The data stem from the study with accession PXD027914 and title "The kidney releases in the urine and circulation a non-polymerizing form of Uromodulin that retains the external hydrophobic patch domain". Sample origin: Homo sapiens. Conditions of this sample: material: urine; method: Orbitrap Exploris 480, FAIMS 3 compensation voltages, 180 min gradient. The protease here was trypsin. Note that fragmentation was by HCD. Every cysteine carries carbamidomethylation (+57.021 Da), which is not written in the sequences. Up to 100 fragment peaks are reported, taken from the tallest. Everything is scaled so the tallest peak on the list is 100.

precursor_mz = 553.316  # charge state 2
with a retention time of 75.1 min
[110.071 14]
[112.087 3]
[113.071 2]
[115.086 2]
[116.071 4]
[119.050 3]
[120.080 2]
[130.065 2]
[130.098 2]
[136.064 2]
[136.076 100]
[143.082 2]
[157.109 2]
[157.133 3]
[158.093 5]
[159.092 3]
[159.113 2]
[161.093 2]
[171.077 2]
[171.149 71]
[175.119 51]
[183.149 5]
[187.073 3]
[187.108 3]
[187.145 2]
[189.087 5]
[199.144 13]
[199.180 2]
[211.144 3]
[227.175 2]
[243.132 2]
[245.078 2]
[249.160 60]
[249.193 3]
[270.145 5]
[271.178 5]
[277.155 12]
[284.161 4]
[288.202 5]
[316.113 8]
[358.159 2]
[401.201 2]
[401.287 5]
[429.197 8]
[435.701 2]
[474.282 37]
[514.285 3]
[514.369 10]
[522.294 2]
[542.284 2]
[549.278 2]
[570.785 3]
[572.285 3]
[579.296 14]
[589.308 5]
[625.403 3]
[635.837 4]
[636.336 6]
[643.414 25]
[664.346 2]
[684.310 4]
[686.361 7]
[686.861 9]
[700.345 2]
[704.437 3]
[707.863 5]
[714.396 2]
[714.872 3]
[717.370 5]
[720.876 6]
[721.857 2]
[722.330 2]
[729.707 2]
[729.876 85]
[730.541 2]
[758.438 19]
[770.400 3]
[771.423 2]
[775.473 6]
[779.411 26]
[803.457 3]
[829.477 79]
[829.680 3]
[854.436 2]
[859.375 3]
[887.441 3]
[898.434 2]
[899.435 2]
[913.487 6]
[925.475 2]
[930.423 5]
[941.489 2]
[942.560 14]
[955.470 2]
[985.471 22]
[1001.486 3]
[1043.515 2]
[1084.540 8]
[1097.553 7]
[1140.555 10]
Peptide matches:
1) YLADEIIIR (very high)
Mods: none | Monoisotopic mass: 1104.6179 Da | Bonds covered: 8 of 8 | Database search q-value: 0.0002 | Protein: Uromodulin (UMOD, P07911) | Protein positions: 407-415 | Neutral mass: 1104.617 Da | Cleavage: one end was not made by the enzyme | Order not fixed by the main ion series: none
Explained peaks: y1 (175.119) | y2 (288.202) | y3 (401.287) | y4 (514.369) | y5 (643.414) | y6 (758.438) | y7 (829.477) | y8 (942.560) | b2 (277.155) | y1-H2O (157.109) | y1-NH3 (158.093) | y2-NH3 (271.178) | y5-H2O (625.403) | a2 (249.160) | internal-AD (187.073) | internal-II-CO (199.180) | internal-II (227.175) | internal-EI (243.132) | internal-DE (245.078) | internal-ADE (316.113) | internal-DEI (358.159) | internal-LADE (429.197) | imm R-NH3 (112.087) | imm Y (136.076)